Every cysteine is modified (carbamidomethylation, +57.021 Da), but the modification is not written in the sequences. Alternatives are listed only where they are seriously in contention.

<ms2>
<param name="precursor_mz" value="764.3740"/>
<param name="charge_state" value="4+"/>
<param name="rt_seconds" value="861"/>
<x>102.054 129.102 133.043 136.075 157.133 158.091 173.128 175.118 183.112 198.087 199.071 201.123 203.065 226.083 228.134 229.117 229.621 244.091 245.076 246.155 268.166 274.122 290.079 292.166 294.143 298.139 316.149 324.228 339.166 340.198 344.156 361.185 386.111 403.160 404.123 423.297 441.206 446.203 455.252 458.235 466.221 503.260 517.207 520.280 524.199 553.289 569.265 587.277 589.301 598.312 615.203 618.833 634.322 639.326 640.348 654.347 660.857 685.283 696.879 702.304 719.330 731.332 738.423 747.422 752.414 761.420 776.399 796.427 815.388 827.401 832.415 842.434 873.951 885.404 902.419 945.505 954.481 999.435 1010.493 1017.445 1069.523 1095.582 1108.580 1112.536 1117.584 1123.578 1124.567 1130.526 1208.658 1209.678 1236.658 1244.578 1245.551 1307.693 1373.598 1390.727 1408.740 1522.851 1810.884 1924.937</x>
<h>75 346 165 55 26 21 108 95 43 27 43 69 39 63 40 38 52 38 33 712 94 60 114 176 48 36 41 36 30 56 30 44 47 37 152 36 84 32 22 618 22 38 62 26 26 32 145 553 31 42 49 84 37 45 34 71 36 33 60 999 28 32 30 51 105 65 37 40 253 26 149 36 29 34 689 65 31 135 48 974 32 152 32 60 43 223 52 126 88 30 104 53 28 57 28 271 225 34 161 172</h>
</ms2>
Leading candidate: KYPNKYESIIATLCENLDSLDEPDAR
Certainty: secure, 99%
Calculated monoisotopic mass: 3053.4652 Da
Intensity explained: 83%
Cleavages seen: 20 of 25
Residues the ladder does not order: K1-Y2, P3-N4, K5-S8
Fragment assignments:
102.05 E immonium
133.04 C(cam) immonium
136.08 Y immonium
158.09 y1-NH3+
173.13 int SI-CO
175.12 y1+
183.11 int SI-H2O
201.12 int SI
203.07 int DS
226.08 int EN-H2O
228.13 int NL
229.12 int LD
229.62 y4++
244.09 int EN
245.08 int DE
246.16 y2+
274.12 int LC
290.08 int CE
292.17 b2+
294.14 y5++
298.14 int LDS-H2O
316.15 int LDS
340.20 int PNK
344.16 y3-NH3+
361.19 y3+
386.11 int CEN-H2O
403.16 int LCE
404.12 int CEN
441.21 y4-NH3+
446.20 int ATLC
458.24 y4+
503.26 b4+
517.21 int LCEN
553.29 b9-H2O++
569.27 y5-H2O+
587.28 y5+
618.83 b10++
654.35 b11++
685.28 y6-NH3+
702.30 y6+
719.33 int PNKYES
752.41 b13-H2O++
761.42 b13++
776.40 b6-H2O+
815.39 y7+
902.42 y8+
999.44 y9-H2O+
1010.49 b8+
1017.45 y9+
1095.58 a9+
1123.58 b9+
1130.53 y10+
1208.66 a10+
1236.66 b10+
1244.58 y11+
1307.69 b11+
1373.60 y12+
1390.73 b12-H2O+
1408.74 b12+
1810.88 b15+
1924.94 b16+

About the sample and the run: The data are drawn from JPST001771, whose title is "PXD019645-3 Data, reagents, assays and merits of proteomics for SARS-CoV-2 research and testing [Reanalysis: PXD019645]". Conditions of this sample: material: cells. Cleavage enzyme: trypsin. Acquisition was done on Orbitrap Fusion Lumos.